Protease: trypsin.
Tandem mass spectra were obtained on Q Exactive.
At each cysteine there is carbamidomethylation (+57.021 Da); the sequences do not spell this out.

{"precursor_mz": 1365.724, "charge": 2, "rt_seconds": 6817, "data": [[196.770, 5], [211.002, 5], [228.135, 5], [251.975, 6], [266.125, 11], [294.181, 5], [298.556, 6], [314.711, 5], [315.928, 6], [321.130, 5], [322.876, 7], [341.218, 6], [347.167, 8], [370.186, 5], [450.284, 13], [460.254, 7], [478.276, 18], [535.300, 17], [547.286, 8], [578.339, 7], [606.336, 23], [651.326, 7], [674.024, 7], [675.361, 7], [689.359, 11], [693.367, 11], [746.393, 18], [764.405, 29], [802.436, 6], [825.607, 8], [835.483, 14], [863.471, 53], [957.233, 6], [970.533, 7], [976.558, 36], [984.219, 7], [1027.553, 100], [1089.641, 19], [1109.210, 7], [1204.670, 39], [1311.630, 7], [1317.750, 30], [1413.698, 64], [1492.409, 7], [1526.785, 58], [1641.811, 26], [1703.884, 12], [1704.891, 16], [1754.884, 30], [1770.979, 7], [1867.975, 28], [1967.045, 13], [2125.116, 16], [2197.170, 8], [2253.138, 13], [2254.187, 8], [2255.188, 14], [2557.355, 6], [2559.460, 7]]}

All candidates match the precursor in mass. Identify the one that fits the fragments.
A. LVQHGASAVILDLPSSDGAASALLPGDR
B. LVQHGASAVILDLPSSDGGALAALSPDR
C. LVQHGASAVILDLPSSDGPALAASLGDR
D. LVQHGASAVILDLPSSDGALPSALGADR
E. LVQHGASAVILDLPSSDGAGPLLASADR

Pick C, LVQHGASAVILDLPSSDGPALAASLGDR. The matched b and y ions number 23 for A, 22 for B, 26 for C, 23 for D and 22 for E.

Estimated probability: 99%
What each peak is: [(347.167, "y3"), (460.254, "y4"), (547.286, "y5"), (689.359, "y7"), (802.436, "y8"), (970.533, "y10"), (1027.553, "y11"), (1413.698, "y15"), (1526.785, "y16"), (1641.811, "y17"), (1754.884, "y18"), (1867.975, "y19"), (1967.045, "y20"), (2125.116, "y22"), (341.218, "b3"), (478.276, "b4"), (535.300, "b5"), (606.336, "b6"), (693.367, "b7"), (764.405, "b8"), (863.471, "b9"), (976.558, "b10"), (1089.641, "b11"), (1204.670, "b12"), (1317.750, "b13"), (1703.884, "b17"), (675.361, "b7-H2O"), (746.393, "b8-H2O"), (2254.187, "b24-NH3"), (450.284, "a4"), (578.339, "a6"), (835.483, "a9"), (228.135, "internal-VQ"), (266.125, "internal-QH"), (1704.891, "b17 isotope"), (2255.188, "b24-NH3 isotope")]